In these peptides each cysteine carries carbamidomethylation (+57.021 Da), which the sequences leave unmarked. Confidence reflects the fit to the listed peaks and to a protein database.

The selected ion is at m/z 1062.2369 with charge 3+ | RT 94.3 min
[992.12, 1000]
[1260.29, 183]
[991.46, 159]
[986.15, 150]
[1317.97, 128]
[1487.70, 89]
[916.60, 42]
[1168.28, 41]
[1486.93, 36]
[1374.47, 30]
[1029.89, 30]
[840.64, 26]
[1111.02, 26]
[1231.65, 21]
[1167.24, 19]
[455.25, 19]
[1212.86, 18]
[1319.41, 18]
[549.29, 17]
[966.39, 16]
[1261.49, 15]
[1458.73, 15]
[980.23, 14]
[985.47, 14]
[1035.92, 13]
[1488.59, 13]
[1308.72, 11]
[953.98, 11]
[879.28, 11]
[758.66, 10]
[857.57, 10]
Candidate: VIPELNGKLTGMAFRVPTPN(deam)VSVVDLTCR 40%
Measured neutral mass: 3183.689 Da
Interpreted peaks:
- 1111.02: y20(2+)
- 1231.65: y22(2+)
- 1260.29: y23(2+)
- 840.64: y23(3+)
- 916.60: y25(3+)
- 1486.93: y27(2+)
- 991.46: y27(3+)

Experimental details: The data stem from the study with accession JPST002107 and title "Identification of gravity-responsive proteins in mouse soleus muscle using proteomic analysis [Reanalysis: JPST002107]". Sample from Mus musculus. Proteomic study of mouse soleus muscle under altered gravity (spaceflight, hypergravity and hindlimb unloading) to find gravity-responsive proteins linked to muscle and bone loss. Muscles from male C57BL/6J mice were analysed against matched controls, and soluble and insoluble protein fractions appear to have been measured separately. Protease for the digest: trypsin. Spectra from LTQ Orbitrap Elite, fragmentation method CID. Low-resolution MS/MS; allow 0.5 m/z on fragment masses.